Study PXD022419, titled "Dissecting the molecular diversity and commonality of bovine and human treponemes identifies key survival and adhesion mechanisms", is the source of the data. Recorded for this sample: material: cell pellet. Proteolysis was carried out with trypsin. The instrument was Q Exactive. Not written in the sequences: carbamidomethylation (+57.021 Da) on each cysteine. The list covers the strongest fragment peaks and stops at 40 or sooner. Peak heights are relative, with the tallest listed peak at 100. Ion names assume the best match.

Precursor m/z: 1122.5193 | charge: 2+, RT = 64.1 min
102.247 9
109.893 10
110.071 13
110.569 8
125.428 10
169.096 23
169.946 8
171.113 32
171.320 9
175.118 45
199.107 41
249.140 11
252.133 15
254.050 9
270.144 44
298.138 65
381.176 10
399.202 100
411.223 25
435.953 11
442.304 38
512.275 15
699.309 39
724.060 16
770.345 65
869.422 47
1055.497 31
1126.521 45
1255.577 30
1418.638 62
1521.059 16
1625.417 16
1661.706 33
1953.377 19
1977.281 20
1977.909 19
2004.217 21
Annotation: [(175.118, "y1"), (399.202, "y3"), (699.309, "y6"), (770.345, "y7"), (869.422, "y8"), (1055.497, "y9"), (1126.521, "y10"), (1255.577, "y11"), (1418.638, "y12"), (1661.706, "y14"), (199.107, "b2"), (270.144, "b3"), (512.275, "b5"), (252.133, "b3-H2O"), (381.176, "b4-H2O"), (171.113, "a2"), (169.096, "internal PA"), (298.138, "internal PAE"), (411.223, "internal PAEL"), (110.071, "imm H")]
Candidate sequences:
  TPAELANEYEAWVAANDSHR 0.99
Calculated mass: 2243.0243 Da
Share of listed intensity explained: 76%
Cleavages seen: 13 of 19
Order not shown by the fragments: T1-P2, E4-L5, N7-E8, A15-D17, S18-H19